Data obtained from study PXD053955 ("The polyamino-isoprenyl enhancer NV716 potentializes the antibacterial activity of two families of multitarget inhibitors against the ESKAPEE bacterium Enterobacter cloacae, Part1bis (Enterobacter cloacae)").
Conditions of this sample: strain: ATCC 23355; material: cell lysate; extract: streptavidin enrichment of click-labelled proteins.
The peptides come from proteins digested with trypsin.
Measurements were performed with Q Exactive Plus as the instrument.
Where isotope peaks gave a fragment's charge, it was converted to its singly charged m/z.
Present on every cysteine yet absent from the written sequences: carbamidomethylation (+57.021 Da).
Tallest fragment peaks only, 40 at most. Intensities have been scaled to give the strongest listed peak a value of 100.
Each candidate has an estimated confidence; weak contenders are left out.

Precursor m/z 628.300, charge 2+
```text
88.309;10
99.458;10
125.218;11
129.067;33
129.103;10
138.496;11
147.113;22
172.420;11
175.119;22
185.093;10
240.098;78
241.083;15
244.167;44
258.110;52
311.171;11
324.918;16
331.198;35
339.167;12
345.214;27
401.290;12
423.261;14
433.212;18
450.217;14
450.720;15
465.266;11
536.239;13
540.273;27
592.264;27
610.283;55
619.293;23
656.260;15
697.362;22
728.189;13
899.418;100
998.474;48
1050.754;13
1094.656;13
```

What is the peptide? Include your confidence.
EQVSDNHTTPK
ID confidence: near certain
Runners-up: -

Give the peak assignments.
147.113 y1, 244.167 y2, 345.214 y3, 697.362 y6, 899.418 y8, 450.217 y8++, 258.110 b2, 129.103 y1-H2O, 240.098 b2-H2O, 241.083 b2-NH3, 339.167 b3-H2O, 656.260 b6-NH3, 619.293 p-H2O++, 450.720 y8++ 13C

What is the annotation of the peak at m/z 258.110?
m/z 258.110 corresponds to b2, i.e. the first 2 residues (EQ), charge 1+.